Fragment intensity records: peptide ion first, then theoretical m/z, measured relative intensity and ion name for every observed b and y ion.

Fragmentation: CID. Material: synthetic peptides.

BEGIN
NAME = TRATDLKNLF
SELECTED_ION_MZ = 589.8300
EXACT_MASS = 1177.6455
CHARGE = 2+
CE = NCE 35
Product m/z           Relative intensity    Ion
166.086               1                     y1
258.156               3                     b2
279.170               10                    y2
329.193               3                     b3
375.213               2                     y6²⁺
393.213               12                    y3
393.727               12                    b7²⁺
430.241               5                     b4
450.749               32                    b8²⁺
461.256               1                     y8²⁺
507.291               100                   b9²⁺
521.308               7                     y4
539.306               1                     y9²⁺
545.268               75                    b5
634.392               30                    y5
658.352               44                    b6
749.419               1                     y6
786.447               63                    b7
850.467               2                     y7
900.490               20                    b8
921.504               2                     y8
1013.574              6                     b9
END

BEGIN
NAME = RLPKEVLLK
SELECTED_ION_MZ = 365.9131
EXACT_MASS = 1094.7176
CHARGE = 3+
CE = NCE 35
Product m/z           Relative intensity    Ion
147.113               43                    y1
184.126               2                     b3²⁺
187.144               2                     y3²⁺
236.678               6                     y4²⁺
248.174               23                    b4²⁺
260.197               48                    y2
270.192               100                   b2
301.200               5                     y5²⁺
312.695               69                    b5²⁺
373.281               29                    y3
413.773               9                     y7²⁺
418.771               51                    b7²⁺
470.315               6                     y8²⁺
472.349               67                    y4
475.313               52                    b8²⁺
495.340               73                    b4
601.392               63                    y5
624.383               8                     b5
723.451               6                     b6
729.487               3                     y6
826.540               1                     y7
836.535               2                     b7
949.619               1                     b8
END

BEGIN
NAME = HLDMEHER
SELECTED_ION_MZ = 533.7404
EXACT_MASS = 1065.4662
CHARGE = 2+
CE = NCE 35
Product m/z           Relative intensity    Ion
175.119               3                     y1
249.112               1                     b4²⁺
251.150               34                    b2
304.162               3                     y2
351.155               1                     y5²⁺
366.177               8                     b3
382.163               1                     b6²⁺
408.669               1                     y6²⁺
441.220               12                    y3
446.685               1                     b7²⁺
465.211               13                    y7²⁺
497.218               3                     b4
570.263               5                     y4
626.260               8                     b5
701.304               24                    y5
763.319               3                     b6
816.331               100                   y6
892.362               8                     b7
929.415               25                    y7
END

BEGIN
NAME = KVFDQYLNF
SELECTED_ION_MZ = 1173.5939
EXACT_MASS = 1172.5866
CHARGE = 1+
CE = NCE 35
Product m/z           Relative intensity    Ion
375.239               4                     b3
490.266               18                    b4
556.277               8                     y4
618.325               13                    b5
684.335               16                    y5
781.388               45                    b6
799.362               2                     y6
894.472               100                   b7
1008.515              62                    b8
1045.499              2                     y8
END

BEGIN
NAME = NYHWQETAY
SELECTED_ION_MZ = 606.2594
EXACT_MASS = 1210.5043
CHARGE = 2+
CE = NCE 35
Product m/z           Relative intensity    Ion
182.081               11                    y1
253.118               11                    y2
278.114               1                     b2
301.130               1                     b4²⁺
354.166               4                     y3
365.159               1                     b5²⁺
415.172               3                     b3
429.680               1                     b6²⁺
480.204               8                     b7²⁺
483.209               5                     y4
515.722               100                   b8²⁺
549.238               1                     y8²⁺
601.252               1                     b4
729.310               9                     b5
797.346               2                     y6
858.353               13                    b6
934.405               2                     y7
959.401               18                    b7
1030.438              50                    b8
END

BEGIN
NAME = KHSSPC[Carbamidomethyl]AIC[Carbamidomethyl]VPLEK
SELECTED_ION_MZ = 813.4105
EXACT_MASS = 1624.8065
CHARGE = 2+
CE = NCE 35
Product m/z           Relative intensity    Ion
266.161               3                     b2
276.155               3                     y2
353.193               2                     b3
384.677               1                     b7²⁺
389.239               2                     y3
440.225               3                     b4
441.219               1                     b8²⁺
486.292               40                    y4
521.234               2                     b9²⁺
537.278               2                     b5
545.275               1                     y9²⁺
570.768               3                     b10²⁺
585.361               4                     y5
593.802               1                     y10²⁺
619.294               1                     b11²⁺
637.318               3                     y11²⁺
675.836               5                     b12²⁺
680.834               2                     y12²⁺
697.309               2                     b6
740.358               44                    b13²⁺
745.391               8                     y6
749.363               100                   y13²⁺
768.346               15                    b7
858.475               5                     y7
881.430               9                     b8
929.512               2                     y8
1041.460              4                     b9
1089.543              2                     y9
1140.529              37                    b10
1186.596              21                    y10
1237.582              1                     b11
1273.628              9                     y11
1350.666              5                     b12
1360.660              22                    y12
1479.708              5                     b13
1497.719              3                     y13
END

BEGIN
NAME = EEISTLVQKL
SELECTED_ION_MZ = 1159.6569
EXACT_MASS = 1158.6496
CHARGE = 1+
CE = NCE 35
Product m/z           Relative intensity    Ion
372.177               32                    b3
388.255               23                    y3
459.209               4                     b4
487.324               52                    y4
560.256               22                    b5
600.408               27                    y5
673.340               61                    b6
701.456               32                    y6
772.409               100                   b7
788.488               63                    y7
900.467               45                    b8
901.572               79                    y8
1028.562              44                    b9
1030.614              18                    y9
END